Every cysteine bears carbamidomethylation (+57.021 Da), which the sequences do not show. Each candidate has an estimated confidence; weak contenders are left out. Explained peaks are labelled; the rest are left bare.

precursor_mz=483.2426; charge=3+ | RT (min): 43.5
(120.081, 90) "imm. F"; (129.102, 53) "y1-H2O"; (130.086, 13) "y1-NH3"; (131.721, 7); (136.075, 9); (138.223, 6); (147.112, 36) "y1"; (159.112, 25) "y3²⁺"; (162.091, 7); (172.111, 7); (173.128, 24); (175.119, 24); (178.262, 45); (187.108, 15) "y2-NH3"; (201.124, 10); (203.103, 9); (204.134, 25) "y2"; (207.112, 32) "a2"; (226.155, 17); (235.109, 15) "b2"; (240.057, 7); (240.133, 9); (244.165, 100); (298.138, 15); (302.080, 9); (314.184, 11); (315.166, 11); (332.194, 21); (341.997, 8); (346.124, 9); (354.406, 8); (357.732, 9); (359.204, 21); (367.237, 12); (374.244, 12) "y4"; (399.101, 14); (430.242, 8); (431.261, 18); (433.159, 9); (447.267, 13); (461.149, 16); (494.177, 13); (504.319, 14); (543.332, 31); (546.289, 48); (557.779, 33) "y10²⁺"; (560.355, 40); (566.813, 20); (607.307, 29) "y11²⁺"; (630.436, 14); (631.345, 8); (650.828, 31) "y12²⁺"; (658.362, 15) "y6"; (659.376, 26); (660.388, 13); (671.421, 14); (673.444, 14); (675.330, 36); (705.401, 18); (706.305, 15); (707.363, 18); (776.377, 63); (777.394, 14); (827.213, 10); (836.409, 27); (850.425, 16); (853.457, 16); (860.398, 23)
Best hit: FSVSTMHHFGLGK
Chance of being right: 0.99
Mods: none
Chemical formula: C66H98N18O17S
Precursor error: -1.3 ppm
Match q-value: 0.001
Source protein: Cytochrome P450 (Cyp2d22, Q9JKY7)
Residues: 137-149
Organism: Mus musculus
Residues the ladder does not order: S4-H7, H8-F9

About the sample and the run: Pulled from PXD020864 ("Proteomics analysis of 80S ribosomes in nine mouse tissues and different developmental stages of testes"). The material is from Mus musculus. The sample: material: liver; time: adult; extract: 80S ribosome (monosome) proteins. The proteins had been digested by trypsin. Measured on Orbitrap Fusion Lumos (HCD).